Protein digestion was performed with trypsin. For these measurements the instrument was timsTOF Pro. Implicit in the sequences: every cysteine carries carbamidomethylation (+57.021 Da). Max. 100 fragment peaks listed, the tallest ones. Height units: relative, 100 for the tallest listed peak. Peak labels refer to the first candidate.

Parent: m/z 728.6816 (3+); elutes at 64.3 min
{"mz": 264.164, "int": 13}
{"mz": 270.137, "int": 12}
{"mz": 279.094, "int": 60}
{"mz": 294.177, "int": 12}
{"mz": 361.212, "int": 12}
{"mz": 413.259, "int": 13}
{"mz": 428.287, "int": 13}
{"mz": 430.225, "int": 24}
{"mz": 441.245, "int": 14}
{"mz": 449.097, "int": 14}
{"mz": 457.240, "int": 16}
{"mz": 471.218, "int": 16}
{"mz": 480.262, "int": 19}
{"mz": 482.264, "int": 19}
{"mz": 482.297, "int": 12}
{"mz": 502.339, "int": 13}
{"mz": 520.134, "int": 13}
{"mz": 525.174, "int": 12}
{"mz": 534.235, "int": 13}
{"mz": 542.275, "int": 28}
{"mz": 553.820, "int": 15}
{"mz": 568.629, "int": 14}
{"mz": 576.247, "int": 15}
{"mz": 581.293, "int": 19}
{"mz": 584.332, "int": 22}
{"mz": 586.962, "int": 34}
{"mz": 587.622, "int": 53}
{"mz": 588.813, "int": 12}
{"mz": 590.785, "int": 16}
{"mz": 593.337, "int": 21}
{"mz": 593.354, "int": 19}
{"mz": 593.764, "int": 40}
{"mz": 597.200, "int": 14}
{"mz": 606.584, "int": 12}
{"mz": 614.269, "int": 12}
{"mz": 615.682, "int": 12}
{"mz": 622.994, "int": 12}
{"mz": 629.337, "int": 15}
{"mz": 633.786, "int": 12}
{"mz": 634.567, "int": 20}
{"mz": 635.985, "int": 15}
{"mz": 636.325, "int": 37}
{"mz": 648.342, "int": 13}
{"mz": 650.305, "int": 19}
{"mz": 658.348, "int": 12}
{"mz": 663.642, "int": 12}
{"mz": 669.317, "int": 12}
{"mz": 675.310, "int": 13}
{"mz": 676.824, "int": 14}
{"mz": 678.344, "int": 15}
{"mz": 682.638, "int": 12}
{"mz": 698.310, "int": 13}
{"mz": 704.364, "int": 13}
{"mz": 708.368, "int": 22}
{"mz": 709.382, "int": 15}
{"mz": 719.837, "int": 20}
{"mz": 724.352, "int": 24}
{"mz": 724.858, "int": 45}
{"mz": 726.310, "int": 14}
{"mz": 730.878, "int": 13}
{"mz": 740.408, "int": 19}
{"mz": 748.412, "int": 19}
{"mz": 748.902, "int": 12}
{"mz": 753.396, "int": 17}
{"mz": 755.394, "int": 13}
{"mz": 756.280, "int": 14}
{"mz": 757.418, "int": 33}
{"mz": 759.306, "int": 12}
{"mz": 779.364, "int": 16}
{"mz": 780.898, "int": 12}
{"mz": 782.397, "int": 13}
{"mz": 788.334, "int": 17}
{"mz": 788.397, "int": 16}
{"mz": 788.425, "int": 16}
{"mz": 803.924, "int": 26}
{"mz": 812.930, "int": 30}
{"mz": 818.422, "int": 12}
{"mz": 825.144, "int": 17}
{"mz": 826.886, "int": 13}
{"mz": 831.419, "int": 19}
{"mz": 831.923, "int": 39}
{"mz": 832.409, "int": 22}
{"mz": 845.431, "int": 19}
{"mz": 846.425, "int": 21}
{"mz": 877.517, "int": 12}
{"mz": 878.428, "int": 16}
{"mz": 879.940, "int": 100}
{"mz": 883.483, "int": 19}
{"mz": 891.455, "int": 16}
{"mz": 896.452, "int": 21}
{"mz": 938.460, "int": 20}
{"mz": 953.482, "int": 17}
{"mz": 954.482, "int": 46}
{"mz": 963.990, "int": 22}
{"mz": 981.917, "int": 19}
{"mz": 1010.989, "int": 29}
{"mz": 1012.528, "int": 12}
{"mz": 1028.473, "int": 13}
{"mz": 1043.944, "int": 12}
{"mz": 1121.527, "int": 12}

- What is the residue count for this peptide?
  Its length is 18 residues.

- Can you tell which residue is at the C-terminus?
  Residue: arginine (R).

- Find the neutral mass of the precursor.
  M = (m/z − 1.00728) × 3 = 2183.023 Da.

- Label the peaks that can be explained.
  - 279.09: b2
- 480.26: y4
- 586.96: y15(3+)
- 593.35: y5
- 635.99: y16(3+)
- 708.37: y6
- 724.35: y12(2+)
- 780.90: y13(2+)
- 831.42: y14(2+)
- 845.43: y7
- 879.94: y15(2+)
- 953.48: y16(2+)
- 1010.99: y17(2+)

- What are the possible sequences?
  YDFPTLVSTWEHDLPAHR
ID confidence: 0.99